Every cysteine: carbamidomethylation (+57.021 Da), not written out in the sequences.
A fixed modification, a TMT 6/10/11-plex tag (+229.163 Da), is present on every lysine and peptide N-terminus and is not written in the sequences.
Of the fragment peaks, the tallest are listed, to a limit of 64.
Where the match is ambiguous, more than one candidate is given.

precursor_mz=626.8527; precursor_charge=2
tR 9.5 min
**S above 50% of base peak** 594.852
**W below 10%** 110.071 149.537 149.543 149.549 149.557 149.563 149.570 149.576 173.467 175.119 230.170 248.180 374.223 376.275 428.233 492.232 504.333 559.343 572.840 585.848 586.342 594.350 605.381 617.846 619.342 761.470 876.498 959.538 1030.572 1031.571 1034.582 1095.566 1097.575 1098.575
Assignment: M(+15.99)DGVTQK
Confidence: 0.90
PTMs: oxidation on M1
Formula: C47[13C]8H95N11[15N]2O17S
Calculated mass: 1251.6899 Da
Mass error: +0.8 ppm
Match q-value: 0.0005
From protein: Synaptobrevin (CTHT_0070880, G0SFH8)
Position in protein: 319-325
Organism: Chaetomium thermophilum
Fragment matches: 376.28 is y1, 504.33 is y2, 605.38 is y3, 761.47 is y5, 876.50 is y6, 492.23 is b2, 428.23 is b2-CH4SO, 594.85 is precursor-CH4SO^2, 617.85 is precursor-H2O^2, 230.17 is cleaved tag

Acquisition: Derived from Thermochaetoides thermophila. Recorded for this sample: strain: CGMCC 3.17990; material: mycelium; medium: CCM medium; time: 3 days growth; temperature: 30, 50 and 55 °C mixed in one TMT set; fraction: 13. Digest: trypsin. Fragment spectra were generated by HCD and measured on Q Exactive Plus.